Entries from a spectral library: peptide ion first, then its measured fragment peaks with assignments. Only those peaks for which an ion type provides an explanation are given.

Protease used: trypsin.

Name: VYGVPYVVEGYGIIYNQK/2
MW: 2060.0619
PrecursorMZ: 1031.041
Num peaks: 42
129.102 21 y1-H2O
130.086 6 y1-NH3
136.075 29 imm. Y
143.117 7 internal GI-CO
147.112 7 y1
169.133 5 internal VP-CO
171.112 6 internal GI
197.127 5 internal VP
199.180 7 internal II-CO
201.122 4 internal VE-CO
221.091 6 internal YG
227.174 5 internal II
229.117 4 internal VE
233.127 24 internal PY-CO
235.143 34 a2
257.159 4 y2-H2O
258.143 5 y2-NH3
261.122 35 internal PY
263.138 52 b2
275.169 4 y2
292.164 4 a3
320.159 100 b3
360.190 37 internal VPY
372.186 6 y3-NH3
389.212 15 y3
391.232 27 a4
419.226 8 b4
459.258 10 internal VPYV
535.251 4 y4-NH3
552.275 24 y4
588.301 8 internal PYVVE
665.360 18 y5
835.466 17 y7
998.523 7 y8
1022.520 4 precursor-NH3^2
1055.547 23 y9
1184.591 18 y10
1283.660 22 y11
1365.707 4 y12-NH3
1382.724 10 y12
1642.839 20 y14
1643.842 25 y14+i
Reliability: 99%

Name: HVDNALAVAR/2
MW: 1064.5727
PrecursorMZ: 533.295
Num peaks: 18
110.071 99 imm. H
143.117 9 internal AV-CO
157.108 5 y1-H2O
158.092 5 y1-NH3
171.112 5 internal AV
175.118 28 y1
209.139 81 a2
229.129 4 y2-NH3
237.134 49 b2
334.148 5 b3-H2O
352.160 5 b3
416.262 7 y4
524.286 6 precursor-H2O^2
529.345 9 y5
600.382 7 y6
714.424 23 y7
829.449 100 y8
928.517 53 y9
Reliability: 99%

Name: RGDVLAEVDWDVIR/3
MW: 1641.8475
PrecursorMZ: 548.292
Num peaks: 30
102.055 24 imm. E
159.091 41 imm. W
175.118 50 y1
185.164 9 internal VL-CO
187.107 7 internal DV-CO
201.087 17 internal AE
213.159 8 internal VL
215.102 9 internal DV
271.176 8 y2-NH3
274.118 12 internal DW-CO
288.202 13 y2
302.112 10 internal DW
329.156 21 b3
336.178 7 y5-NH3^2
387.270 39 y3
417.139 12 internal DWD
428.223 43 b4
502.297 49 y4
513.314 11 a5
541.307 57 b5
584.349 17 a6
612.344 63 b6
688.377 69 y5
713.392 24 a7
741.387 100 b7
803.403 82 y6
840.455 7 b8
902.469 25 y7
955.481 19 b9
1031.510 9 y8
Reliability: 99%